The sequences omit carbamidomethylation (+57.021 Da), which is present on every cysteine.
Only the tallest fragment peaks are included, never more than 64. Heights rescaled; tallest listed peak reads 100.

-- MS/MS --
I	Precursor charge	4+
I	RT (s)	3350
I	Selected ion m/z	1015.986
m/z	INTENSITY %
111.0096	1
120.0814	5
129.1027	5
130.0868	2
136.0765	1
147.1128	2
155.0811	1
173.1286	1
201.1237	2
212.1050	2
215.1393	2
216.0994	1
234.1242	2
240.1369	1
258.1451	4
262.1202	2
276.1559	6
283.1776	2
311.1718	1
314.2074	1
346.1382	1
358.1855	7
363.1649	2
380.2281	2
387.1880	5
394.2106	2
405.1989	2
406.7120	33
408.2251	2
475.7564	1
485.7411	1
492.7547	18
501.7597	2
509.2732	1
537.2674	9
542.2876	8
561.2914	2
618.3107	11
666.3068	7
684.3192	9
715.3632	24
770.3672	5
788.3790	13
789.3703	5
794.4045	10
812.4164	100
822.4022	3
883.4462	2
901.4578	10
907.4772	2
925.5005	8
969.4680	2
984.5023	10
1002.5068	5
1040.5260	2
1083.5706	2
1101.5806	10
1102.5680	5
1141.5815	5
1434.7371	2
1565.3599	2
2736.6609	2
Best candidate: AASKDDSIITVLTGNGDYYSSGNDLTNFTDIPPGGVEEK (0.90)
Chemical formula: C175H270N44O67 | Matched intensity: 87% | Cleavages seen: 14 of 38 | Precursor neutral mass: 4059.915 Da | Stretches of unproven order: A1-I8, L12-F28, G35-V36
Peak identities: y1 = 147.1128, y2 = 276.1559, y3 = 405.1989, y5 = 561.2914, y6 = 618.3107, y7 = 715.3632, y7++ = 358.1855, y8 = 812.4164, y8++ = 406.7120, y9 = 925.5005, y10 = 1040.5260, y11 = 1141.5815, b8 = 788.3790, b9 = 901.4578, b10 = 1002.5068, b10++ = 501.7597, b11 = 1101.5806, y1-H2O = 129.1027, y1-NH3 = 130.0868, y2-H2O = 258.1451, y3-H2O = 387.1880, y8-H2O = 794.4045, b3-H2O = 212.1050, b8-H2O = 770.3672, b9-H2O = 883.4462, b10-H2O = 984.5023, b10-H2O++ = 492.7547, b11-H2O = 1083.5706, b11-H2O++ = 542.2876, PG internal = 155.0811, SI-CO internal = 173.1286, SI internal = 201.1237, IT internal = 215.1393, TN internal = 216.0994, NF-CO internal = 234.1242, NF internal = 262.1202, PGGV internal = 311.1718, SII internal = 314.2074, SSGN internal = 346.1382, TNF internal = 363.1649, PPGGV internal = 408.2251, PPGGVE internal = 537.2674, Imm-F = 120.0814, Imm-Y = 136.0765

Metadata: Biological source: Homo sapiens. Digested with trypsin. Peptide fragmentation: HCD.